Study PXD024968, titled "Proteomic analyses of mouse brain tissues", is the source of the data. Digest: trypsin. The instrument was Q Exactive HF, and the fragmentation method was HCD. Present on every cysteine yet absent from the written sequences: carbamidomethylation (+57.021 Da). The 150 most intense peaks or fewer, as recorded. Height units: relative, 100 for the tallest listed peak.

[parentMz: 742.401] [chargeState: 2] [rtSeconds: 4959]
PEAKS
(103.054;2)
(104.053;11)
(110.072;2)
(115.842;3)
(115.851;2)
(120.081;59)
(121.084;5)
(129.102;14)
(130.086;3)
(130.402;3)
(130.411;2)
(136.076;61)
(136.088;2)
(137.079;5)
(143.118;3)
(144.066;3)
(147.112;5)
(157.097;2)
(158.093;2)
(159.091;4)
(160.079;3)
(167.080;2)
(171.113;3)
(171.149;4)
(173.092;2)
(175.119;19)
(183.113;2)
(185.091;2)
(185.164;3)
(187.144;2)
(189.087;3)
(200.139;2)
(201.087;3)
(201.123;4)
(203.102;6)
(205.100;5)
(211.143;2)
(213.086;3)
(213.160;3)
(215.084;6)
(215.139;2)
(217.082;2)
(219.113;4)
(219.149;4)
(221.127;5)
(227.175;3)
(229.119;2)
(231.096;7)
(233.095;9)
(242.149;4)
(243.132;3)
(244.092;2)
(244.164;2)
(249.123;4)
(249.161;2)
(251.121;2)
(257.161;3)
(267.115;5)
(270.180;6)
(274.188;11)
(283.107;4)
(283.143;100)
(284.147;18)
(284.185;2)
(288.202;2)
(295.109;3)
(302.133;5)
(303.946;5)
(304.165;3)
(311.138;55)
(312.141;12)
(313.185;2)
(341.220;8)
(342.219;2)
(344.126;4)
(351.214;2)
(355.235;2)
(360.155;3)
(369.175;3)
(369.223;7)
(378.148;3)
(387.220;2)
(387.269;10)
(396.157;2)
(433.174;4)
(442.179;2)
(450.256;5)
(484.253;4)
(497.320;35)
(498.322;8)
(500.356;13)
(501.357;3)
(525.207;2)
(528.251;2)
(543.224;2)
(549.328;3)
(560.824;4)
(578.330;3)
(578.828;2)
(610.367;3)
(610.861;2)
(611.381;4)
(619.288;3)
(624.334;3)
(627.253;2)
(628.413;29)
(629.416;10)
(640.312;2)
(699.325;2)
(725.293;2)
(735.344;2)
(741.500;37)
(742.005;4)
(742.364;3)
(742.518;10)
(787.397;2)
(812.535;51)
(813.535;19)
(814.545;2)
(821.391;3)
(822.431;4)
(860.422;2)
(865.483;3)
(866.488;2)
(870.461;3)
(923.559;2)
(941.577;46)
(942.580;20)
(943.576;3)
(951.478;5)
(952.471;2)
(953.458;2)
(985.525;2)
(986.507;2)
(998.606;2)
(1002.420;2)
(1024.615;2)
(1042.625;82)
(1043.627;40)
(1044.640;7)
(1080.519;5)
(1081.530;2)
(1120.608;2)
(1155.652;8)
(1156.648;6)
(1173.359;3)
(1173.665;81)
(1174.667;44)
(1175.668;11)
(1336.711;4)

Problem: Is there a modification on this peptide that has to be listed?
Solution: None to report.

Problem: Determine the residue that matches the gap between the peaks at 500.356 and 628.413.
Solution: A difference of 128.057 is observed; it matches glutamine (Q), residue mass 128.059.

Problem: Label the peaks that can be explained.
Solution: y1 +R 175.119, y2 +V 274.188, y3 +I 387.269, y4 +L 500.356, y5 +Q 628.413, y7 +AI 812.535, y8 +E 941.577, y9 +T 1042.625, y10 +M 1173.665, b2 +FY 311.138, b3 +M 442.179, b4 +T 543.224, y1-NH3 158.093, y2-NH3 257.161, y5-NH3 611.381, y8-H2O 923.559, y9-H2O 1024.615, y10-H2O 1155.652, y10-H2O^2+ 578.330, b6-H2O 725.293, a2 283.143, EA-CO internal 173.092, IV-CO internal 185.164, EA internal 201.087, TE-CO internal 203.102, MT-CO internal 205.100, TE-H2O internal 213.086, IV internal 213.160, MT-H2O internal 215.084, LI internal 227.175, TE internal 231.096, MT internal 233.095, IQ internal 242.149, YM-CO internal 267.115, YM internal 295.109, TEA internal 302.133, AIQ internal 313.185, IQL internal 355.235, YMT-H2O internal 378.148, YMT internal 396.157, MTEA internal 433.174, Imm-M 104.053, Imm-F 120.081, Imm-Y 136.076, Imm-F isotope 121.084, Imm-Y isotope 137.079, a2 isotope 284.147, b2 isotope 312.141, y4 isotope 501.357, y10-H2O^2+ isotope 578.828, y5 isotope 629.416, y7 isotope 813.535, y7 2nd isotope 814.545, y8 isotope 942.580, y8 2nd isotope 943.576, y9 isotope 1043.627, y9 2nd isotope 1044.640, y10-H2O isotope 1156.648, y10 isotope 1174.667, y10 2nd isotope 1175.668

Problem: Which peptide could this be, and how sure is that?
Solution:
  FYMTEAIQLIVR 99%